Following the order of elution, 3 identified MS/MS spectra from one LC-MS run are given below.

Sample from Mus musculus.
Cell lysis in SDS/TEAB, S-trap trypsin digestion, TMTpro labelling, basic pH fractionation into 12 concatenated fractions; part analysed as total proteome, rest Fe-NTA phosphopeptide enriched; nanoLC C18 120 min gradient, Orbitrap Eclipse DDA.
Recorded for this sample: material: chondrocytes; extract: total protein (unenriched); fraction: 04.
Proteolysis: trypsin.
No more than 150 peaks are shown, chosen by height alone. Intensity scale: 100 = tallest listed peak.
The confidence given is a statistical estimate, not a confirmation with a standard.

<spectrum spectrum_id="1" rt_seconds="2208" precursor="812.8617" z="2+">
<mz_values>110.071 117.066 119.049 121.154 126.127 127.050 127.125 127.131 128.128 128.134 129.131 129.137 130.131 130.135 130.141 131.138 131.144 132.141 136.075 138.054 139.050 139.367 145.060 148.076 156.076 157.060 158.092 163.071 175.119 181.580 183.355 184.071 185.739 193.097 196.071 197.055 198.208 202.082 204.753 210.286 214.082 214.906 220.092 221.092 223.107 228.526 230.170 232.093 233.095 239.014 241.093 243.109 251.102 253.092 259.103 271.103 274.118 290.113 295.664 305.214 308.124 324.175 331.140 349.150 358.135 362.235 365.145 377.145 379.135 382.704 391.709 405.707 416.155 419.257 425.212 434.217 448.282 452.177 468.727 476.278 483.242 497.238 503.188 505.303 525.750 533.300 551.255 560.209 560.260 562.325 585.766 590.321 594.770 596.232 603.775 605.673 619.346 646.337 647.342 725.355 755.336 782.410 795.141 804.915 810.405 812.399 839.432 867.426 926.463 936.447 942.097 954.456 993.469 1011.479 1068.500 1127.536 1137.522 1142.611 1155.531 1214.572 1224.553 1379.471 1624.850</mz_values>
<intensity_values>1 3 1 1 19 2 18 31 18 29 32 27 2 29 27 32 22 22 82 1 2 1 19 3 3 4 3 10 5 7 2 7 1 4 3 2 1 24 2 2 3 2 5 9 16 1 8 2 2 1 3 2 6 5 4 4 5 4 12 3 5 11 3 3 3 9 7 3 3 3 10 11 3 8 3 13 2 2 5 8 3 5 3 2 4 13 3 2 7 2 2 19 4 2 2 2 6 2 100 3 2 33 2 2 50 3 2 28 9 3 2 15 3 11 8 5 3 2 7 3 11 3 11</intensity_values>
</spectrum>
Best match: (tmtpro)-GGGGGGYGSGGSSYGSG
Probability: 99%
PTMs: a TMTpro tag on the N-terminus; Precursor error: +0.2 ppm; Cleavages seen: 14 of 16; Taxon: Homo sapiens
Fragment annotation: {"163.071": "y2 +SG", "220.092": "y3 +G", "362.235": "b1 +(tmtpro)-G", "419.257": "b2 +G", "476.278": "b3 +G", "533.300": "b4 +G", "590.321": "b5 +G", "647.342": "b6 +G", "810.405": "b7 +Y", "867.426": "b8 +G", "954.456": "b9 +S", "1011.479": "b10 +G", "1068.500": "b11 +G", "1155.531": "b12 +S", "145.060": "y2-H2O", "202.082": "y3-H2O", "365.145": "y4-H2O", "452.177": "y5-H2O", "596.232": "y7-H2O", "936.447": "b9-H2O", "993.469": "b10-H2O", "1137.522": "b12-H2O", "1224.553": "b13-H2O", "448.282": "a3", "505.303": "a4", "562.325": "a5", "619.346": "a6", "782.410": "a7", "839.432": "a8", "926.463": "a9", "1127.536": "a12", "193.097": "GY-CO internal", "214.082": "GSS-H2O internal", "221.092": "GY internal", "223.107": "SY-CO internal", "232.093": "GSS internal", "251.102": "SY internal", "259.103": "GSGG internal", "290.113": "YGS-H2O internal", "308.124": "YGS internal", "136.075": "immonium Y", "305.214": "tag ion", "126.127": "reporter", "127.125": "reporter", "127.131": "reporter", "128.128": "reporter", "128.134": "reporter", "129.131": "reporter", "129.137": "reporter", "130.131": "reporter", "130.135": "reporter", "130.141": "reporter", "131.138": "reporter", "131.144": "reporter", "132.141": "reporter"}

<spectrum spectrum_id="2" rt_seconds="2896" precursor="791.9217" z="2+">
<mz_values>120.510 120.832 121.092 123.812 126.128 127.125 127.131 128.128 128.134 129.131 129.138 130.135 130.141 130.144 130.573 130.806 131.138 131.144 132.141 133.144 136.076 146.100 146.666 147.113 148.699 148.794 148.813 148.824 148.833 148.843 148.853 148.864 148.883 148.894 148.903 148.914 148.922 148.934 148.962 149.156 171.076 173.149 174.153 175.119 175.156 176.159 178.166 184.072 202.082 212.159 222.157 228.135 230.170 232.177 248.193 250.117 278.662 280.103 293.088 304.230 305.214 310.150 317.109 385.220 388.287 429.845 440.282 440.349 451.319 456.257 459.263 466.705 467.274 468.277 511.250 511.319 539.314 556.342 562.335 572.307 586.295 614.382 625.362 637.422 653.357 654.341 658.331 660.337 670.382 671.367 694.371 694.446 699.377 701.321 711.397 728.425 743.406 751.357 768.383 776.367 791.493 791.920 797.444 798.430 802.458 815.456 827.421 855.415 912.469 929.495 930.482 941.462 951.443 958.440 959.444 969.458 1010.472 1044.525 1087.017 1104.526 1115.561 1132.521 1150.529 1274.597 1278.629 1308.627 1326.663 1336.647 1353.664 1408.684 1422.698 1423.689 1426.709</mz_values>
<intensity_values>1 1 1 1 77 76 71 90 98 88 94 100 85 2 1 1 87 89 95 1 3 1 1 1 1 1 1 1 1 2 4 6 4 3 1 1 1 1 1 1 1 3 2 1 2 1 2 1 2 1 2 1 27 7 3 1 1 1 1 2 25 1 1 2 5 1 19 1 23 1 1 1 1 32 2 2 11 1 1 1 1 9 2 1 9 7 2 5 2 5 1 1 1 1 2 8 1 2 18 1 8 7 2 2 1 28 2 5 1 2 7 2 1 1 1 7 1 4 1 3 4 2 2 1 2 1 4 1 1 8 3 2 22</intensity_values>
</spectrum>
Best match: (tmtpro)-YANN(deam)SNYK(tmtpro)
Probability: 95%
PTMs: a TMTpro tag on the N-terminus, deamidation on N4 and a TMTpro tag on K8; Precursor error: +0.3 ppm; Cleavages seen: 7 of 7
Fragment annotation: {"451.319": "y1 +K(tmtpro)", "614.382": "y2 +Y", "728.425": "y3 +N", "815.456": "y4 +S", "930.482": "y5 +N(deam)", "1044.525": "y6 +N", "1115.561": "y7 +A", "468.277": "b1 +(tmtpro)-Y", "539.314": "b2 +A", "653.357": "b3 +N", "768.383": "b4 +N(deam)", "855.415": "b5 +S", "969.458": "b6 +N", "1132.521": "b7 +Y", "711.397": "y3-NH3", "797.444": "y4-H2O", "798.430": "y4-NH3", "912.469": "y5-H2O", "751.357": "b4-NH3", "951.443": "b6-H2O", "440.282": "a1", "511.319": "a2", "625.362": "a3", "827.421": "a5", "941.462": "a6", "1104.526": "a7", "791.920": "prec(2+)", "184.072": "SN-H2O internal", "202.082": "SN internal", "317.109": "NN(deam)S internal", "136.076": "immonium Y", "305.214": "tag ion", "126.128": "reporter", "127.125": "reporter", "127.131": "reporter", "128.128": "reporter", "128.134": "reporter", "129.131": "reporter", "129.138": "reporter", "130.135": "reporter", "130.141": "reporter", "130.144": "reporter", "131.138": "reporter", "131.144": "reporter", "132.141": "reporter", "133.144": "reporter"}

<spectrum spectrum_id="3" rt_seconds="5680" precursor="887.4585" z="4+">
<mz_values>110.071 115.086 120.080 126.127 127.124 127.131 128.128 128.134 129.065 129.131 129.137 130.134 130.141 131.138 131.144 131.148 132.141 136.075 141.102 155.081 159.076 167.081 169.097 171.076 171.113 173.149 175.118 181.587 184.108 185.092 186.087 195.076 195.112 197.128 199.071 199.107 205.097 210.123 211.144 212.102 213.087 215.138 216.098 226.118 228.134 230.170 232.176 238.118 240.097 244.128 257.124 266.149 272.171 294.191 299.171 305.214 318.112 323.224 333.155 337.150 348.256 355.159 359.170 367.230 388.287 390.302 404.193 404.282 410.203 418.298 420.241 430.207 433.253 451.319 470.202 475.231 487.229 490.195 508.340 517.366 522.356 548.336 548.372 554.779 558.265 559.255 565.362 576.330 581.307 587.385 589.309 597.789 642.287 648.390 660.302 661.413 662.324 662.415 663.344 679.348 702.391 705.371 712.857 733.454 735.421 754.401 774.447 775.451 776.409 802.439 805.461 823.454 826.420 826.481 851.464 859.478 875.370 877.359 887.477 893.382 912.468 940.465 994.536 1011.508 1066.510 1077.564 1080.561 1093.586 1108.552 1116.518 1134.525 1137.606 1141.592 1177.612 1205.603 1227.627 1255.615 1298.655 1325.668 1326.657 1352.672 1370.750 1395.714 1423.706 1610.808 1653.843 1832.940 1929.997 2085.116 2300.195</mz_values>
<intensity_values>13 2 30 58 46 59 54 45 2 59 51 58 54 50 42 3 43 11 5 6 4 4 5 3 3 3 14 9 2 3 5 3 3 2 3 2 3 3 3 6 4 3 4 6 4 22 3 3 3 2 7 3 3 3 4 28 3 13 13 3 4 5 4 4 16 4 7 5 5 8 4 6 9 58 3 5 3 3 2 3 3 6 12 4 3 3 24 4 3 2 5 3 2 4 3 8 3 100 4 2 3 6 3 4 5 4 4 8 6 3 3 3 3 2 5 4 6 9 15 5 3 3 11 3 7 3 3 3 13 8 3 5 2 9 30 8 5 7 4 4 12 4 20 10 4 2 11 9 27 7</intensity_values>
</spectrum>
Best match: FGQAATMEGIGAIGGTPPAFNRPAPGAEFAPNK(tmtpro)
Probability: 90%
PTMs: a TMTpro tag on K33; Precursor error: -0.0 ppm; Cleavages seen: 15 of 32; Taxon: Mus musculus
Fragment annotation: {"451.319": "y1 +K(tmtpro)", "565.362": "y2 +N", "662.415": "y3 +P", "733.454": "y4 +A", "367.230": "y4(2+)", "994.536": "y16(2+)", "2085.116": "y17 +P", "1093.586": "y18(2+) +T", "2300.195": "y20 +GG", "205.097": "b2 +FG", "333.155": "b3 +Q", "404.193": "b4 +A", "475.231": "b5 +A", "893.382": "b9", "1134.525": "b12 +IGA", "1205.603": "b25(2+)", "548.336": "y2-NH3", "1141.592": "y20-H2O(2+)", "558.265": "b6-H2O", "559.255": "b6-NH3", "875.370": "b9-H2O", "1116.518": "b12-H2O", "129.065": "GA internal", "141.102": "PA-CO internal", "155.081": "PG internal", "159.076": "GT internal", "169.097": "PA internal", "171.113": "GI internal", "184.108": "PN-CO internal", "186.087": "GQ internal", "195.112": "PP internal", "199.107": "TP internal", "212.102": "PN internal", "216.098": "GGT internal", "226.118": "APG internal", "228.134": "GIG internal", "244.128": "AAT internal", "257.124": "GQA internal", "266.149": "PPA internal", "299.171": "GIGA internal", "318.112": "MEG internal", "355.159": "PGAE internal", "430.207": "PAFN internal", "120.080": "immonium F", "305.214": "tag ion", "126.127": "reporter", "127.124": "reporter", "127.131": "reporter", "128.128": "reporter", "128.134": "reporter", "129.131": "reporter", "129.137": "reporter", "130.134": "reporter", "130.141": "reporter", "131.138": "reporter", "131.144": "reporter", "131.148": "reporter", "132.141": "reporter"}